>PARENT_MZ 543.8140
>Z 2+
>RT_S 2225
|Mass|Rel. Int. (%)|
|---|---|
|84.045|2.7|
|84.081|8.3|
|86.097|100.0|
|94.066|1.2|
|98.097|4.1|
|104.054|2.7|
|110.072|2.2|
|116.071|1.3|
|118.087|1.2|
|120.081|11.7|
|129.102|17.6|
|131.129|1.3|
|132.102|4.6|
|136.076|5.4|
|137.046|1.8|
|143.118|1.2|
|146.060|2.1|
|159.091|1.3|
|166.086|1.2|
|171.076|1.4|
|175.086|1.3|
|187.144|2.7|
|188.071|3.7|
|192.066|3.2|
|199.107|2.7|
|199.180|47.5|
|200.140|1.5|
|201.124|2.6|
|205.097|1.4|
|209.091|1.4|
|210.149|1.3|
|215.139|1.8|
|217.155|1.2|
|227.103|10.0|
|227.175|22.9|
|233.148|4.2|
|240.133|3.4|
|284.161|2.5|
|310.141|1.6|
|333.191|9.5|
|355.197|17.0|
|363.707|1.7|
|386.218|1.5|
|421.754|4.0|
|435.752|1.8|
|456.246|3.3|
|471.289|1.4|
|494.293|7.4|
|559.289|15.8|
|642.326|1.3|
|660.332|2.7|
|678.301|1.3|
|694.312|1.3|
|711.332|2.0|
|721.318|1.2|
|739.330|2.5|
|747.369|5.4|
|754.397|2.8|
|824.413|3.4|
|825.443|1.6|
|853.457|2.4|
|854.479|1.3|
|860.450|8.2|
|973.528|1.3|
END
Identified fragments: 86.097 [imm. L/I], 199.180 [a2], 227.175 [b2], 355.197 [internal-PEK], 559.289 [y4], 227.103 [internal-PE], 333.191 [y2], 84.081 [imm. K-NH3], 860.450 [y7], 747.369 [y6], 456.246 [internal-TPEK], 660.332 [y5], 199.107 [internal-TP], 84.045 [imm. E-H2O], 201.124 [internal-IS], 209.091 [internal-PE-H2O], 205.097 [y1], 642.326 [y5-H2O], 973.528 [y8], 159.091 [imm. W]
Putative peptide: IIISTPEKW
Certainty: 0.98
Mods: none
Chemical formula: C52H83N11O14
Calculated monoisotopic mass: 1085.6121 Da
Precursor error: +1.2 ppm
Share of listed intensity explained: 68%
Backbone bonds with an ion: 7 of 8
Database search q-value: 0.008
Measured neutral mass: 1085.613 Da

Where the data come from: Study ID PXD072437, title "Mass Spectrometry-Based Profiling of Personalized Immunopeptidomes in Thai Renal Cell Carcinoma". Organism: Homo sapiens. Experimental condition: material: kidney tumour tissue; clinical group: renal cell carcinoma; extract: HLA class I immunopeptides (W6/32 immunoprecipitation); fraction: 5. The workflow contained no protease digestion step. The instrument was Q Exactive HF.